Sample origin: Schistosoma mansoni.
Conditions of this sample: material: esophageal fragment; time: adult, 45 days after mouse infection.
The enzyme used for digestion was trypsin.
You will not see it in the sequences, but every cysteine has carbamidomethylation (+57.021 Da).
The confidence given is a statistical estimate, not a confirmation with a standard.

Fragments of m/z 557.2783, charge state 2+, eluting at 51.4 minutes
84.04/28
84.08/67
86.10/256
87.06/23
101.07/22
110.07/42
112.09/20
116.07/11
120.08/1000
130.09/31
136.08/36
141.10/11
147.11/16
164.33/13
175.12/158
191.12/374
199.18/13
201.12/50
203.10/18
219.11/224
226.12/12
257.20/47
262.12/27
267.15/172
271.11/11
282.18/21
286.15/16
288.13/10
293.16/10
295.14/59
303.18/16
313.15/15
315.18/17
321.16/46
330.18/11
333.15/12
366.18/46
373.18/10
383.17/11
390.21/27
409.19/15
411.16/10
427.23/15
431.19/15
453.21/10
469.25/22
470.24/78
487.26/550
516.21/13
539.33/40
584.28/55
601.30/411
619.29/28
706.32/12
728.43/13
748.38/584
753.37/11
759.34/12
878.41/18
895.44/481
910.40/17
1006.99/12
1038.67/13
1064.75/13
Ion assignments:
* 175.12 = y_1
* 303.18 = y_2
* 390.21 = y_3
* 487.26 = y_4
* 601.30 = y_5
* 748.38 = y_6
* 895.44 = y_7
* 219.11 = b_2
* 366.18 = b_3
* 286.15 = y_2-NH3
* 373.18 = y_3-NH3
* 469.25 = y_4-H2O
* 470.24 = y_4-NH3
* 584.28 = y_5-NH3
* 878.41 = y_7-NH3
* 191.12 = a_2
* 262.12 = internal FN
* 267.15 = internal FF-CO
* 295.14 = internal FF
* 313.15 = internal PSQ
* 409.19 = internal FFN
* 84.04 = immonium Q-NH3
* 87.06 = immonium N
* 101.07 = immonium Q
* 112.09 = immonium R-NH3
* 120.08 = immonium F
Proposed peptides:
* AFFFNPSQR [0.99]
Mods: none
Chemical formula: C53H72N14O13
Theoretical neutral mass: 1112.5403 Da
Cleavages seen: 7 of 8
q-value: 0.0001
Order taken from the database: A1-F2